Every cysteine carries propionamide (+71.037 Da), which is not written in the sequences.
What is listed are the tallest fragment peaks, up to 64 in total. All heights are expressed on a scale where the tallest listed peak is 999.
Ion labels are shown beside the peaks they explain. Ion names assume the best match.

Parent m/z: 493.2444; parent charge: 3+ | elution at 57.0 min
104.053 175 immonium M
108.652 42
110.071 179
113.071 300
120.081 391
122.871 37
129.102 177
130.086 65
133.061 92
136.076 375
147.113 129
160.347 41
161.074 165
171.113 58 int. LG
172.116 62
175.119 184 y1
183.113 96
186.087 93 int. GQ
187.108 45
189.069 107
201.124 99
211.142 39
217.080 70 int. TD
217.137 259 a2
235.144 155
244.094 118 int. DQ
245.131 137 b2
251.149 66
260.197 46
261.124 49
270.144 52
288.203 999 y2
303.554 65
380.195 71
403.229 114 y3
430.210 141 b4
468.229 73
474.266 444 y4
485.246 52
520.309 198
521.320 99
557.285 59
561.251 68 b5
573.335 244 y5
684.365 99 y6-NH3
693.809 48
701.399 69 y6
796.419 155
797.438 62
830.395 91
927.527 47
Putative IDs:
1. MLGQMTDQVADLR (prob. 0.99)
Mods: none
Elemental formula: C60H104N18O21S2
Monoisotopic mass: 1476.7065 Da
Matched intensity: 46%
Backbone bonds with an ion: 9 of 12
Protein's organism: Bos taurus
Precursor neutral mass: 1476.711 Da

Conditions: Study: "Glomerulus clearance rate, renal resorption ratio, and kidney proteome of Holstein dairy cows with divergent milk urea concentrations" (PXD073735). Source species: Bos taurus. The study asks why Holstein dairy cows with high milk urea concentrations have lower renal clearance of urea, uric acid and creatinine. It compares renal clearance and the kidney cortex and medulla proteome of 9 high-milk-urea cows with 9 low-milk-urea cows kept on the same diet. The sample: strain: German Holstein; material: kidney cortex and medulla; medium: total mixed ration, 15% crude protein. Digested with trypsin. Analysis was carried out on Q Exactive HF.